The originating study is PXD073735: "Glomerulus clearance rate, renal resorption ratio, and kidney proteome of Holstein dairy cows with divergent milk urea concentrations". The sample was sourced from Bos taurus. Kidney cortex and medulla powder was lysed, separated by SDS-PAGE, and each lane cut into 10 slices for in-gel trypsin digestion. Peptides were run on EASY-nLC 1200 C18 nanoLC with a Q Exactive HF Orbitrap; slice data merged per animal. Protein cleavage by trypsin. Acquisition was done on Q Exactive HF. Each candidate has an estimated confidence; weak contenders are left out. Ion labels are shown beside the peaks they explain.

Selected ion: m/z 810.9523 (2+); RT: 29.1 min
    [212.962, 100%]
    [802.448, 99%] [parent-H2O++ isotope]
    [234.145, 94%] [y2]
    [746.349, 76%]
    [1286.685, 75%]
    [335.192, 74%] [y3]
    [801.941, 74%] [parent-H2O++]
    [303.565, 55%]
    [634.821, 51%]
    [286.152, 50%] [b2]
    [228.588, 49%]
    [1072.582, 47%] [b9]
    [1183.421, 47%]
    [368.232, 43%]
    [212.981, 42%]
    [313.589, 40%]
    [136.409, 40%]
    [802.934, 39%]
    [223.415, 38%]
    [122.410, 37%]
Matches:
1. REPYKGEVITLTSK, highly likely
Mods: none | Formula: C72H121N19O23 | Precursor error: +1.1 ppm | Intensity explained: 37% | Bond coverage: 4 of 13 | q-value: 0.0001 | Protein: Dihydropyrimidinase (DPYS, E1BFN6) | Residues: 527-540 | Species: Bos taurus | Residues the ladder does not order: R1-E2, P3-I9, T10-L11, S13-K14